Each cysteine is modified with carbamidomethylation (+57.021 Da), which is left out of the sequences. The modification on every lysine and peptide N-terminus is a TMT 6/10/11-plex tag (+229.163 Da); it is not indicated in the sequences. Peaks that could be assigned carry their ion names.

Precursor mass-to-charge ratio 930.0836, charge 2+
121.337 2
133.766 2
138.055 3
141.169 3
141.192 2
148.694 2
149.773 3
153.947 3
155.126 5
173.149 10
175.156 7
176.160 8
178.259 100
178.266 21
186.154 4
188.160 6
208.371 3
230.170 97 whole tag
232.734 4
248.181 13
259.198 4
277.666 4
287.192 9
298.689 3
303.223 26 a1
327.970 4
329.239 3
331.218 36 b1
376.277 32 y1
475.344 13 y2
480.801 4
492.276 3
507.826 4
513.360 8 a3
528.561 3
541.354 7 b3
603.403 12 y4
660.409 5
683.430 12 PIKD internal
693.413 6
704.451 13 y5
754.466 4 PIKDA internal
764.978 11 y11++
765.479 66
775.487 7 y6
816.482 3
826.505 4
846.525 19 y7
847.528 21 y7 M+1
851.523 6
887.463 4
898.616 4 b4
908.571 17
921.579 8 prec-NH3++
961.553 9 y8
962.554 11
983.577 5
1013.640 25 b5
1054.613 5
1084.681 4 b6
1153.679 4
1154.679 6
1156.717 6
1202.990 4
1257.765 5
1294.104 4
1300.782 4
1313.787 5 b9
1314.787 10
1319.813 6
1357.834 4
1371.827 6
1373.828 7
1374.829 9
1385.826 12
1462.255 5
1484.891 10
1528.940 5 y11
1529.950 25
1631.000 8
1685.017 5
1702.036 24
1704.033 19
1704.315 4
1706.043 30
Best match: TPIKDAATGAVK
Reliability: 0.99
Other candidates: none
Elemental formula: C75[13C]12H150N17[15N]3O23; Theoretical neutral mass: 1858.1496 Da; Error: +1.6 ppm; Cleavages seen: 10 of 11; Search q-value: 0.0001; From protein: Very long-chain specific acyl-CoA dehydrogenase, mitochondrial (Acadvl, G3GYA2); Protein's organism: Cricetulus griseus; Precursor neutral mass: 1858.153 Da

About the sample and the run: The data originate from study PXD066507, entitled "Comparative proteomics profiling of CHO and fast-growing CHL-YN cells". The sample under study is from Cricetulus griseus. Sample conditions: tmt channels: CHO-K1-IgG cells, CHL-YN-IgG cells, lung tissue (triplicates); fraction: 24. Protease used: trypsin. The spectra come from Orbitrap Fusion Lumos, and fragmentation was by HCD.